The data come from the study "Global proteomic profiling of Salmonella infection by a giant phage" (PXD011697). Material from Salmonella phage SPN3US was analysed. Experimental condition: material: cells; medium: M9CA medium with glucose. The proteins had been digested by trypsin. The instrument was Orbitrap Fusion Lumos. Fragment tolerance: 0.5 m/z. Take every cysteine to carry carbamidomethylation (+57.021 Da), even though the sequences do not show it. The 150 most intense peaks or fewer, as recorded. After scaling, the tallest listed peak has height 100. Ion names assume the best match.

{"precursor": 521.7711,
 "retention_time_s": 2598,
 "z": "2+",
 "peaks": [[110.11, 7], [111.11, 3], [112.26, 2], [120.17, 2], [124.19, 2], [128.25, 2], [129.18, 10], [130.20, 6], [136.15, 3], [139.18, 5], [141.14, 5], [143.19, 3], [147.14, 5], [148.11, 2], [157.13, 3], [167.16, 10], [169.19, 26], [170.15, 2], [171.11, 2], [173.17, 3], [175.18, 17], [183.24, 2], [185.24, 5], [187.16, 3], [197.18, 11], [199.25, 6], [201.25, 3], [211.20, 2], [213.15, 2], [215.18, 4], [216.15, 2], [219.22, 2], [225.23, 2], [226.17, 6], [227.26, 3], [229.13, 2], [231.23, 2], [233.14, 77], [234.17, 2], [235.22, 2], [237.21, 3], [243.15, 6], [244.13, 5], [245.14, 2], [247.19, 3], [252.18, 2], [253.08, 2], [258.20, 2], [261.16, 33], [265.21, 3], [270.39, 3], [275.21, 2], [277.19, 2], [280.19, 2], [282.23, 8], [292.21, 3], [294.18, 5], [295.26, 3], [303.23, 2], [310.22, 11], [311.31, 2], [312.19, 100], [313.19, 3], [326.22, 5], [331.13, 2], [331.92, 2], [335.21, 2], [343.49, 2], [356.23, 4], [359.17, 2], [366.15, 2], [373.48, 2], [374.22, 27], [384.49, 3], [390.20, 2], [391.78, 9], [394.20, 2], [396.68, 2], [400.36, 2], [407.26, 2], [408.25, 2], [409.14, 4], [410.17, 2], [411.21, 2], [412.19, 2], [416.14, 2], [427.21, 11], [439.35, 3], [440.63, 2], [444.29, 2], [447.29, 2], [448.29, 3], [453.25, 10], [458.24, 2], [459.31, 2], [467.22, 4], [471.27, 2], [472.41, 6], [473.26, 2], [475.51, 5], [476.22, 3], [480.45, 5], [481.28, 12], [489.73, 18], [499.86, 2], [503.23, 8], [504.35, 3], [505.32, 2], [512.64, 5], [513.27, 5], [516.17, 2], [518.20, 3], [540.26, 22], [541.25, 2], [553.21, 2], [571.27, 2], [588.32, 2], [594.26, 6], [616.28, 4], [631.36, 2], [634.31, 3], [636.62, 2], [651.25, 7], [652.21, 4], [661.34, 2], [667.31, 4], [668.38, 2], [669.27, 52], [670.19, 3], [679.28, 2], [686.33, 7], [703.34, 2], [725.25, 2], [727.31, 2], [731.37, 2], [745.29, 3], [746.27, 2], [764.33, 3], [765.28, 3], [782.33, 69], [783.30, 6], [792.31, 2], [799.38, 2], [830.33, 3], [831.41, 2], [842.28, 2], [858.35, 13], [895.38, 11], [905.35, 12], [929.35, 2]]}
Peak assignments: 175.18 y1 +R, 312.19 y2 +H, 427.21 y3 +D, 540.26 y4 +L, 669.27 y5 +E, 782.33 y6 +L, 391.78 y6 2+, 895.38 y7 +L, 261.16 b2 +M[Oxidation]L, 374.22 b3 +L, 503.23 b4 +E, 616.28 b5 +L, 157.13 y1-H2O, 294.18 y2-H2O, 409.14 y3-H2O, 243.15 b2-H2O, 356.23 b3-H2O, 233.14 a2, 110.11 imm(H), 504.35 b4 isotope, 541.25 y4 isotope, 670.19 y5 isotope, 783.30 y6 isotope
Top hit: M[Oxidation]LLELDHR 99%
Modifications: oxidation on M1
Formula: C44H75N13O14S
Calculated mass: 1041.5277 Da
Mass error: -0.1 ppm
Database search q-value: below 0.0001
Source protein: DUF4376 domain-containing protein (SPN3US_0161, G5DEQ4)
Residues: 115-122
Order taken from the database: none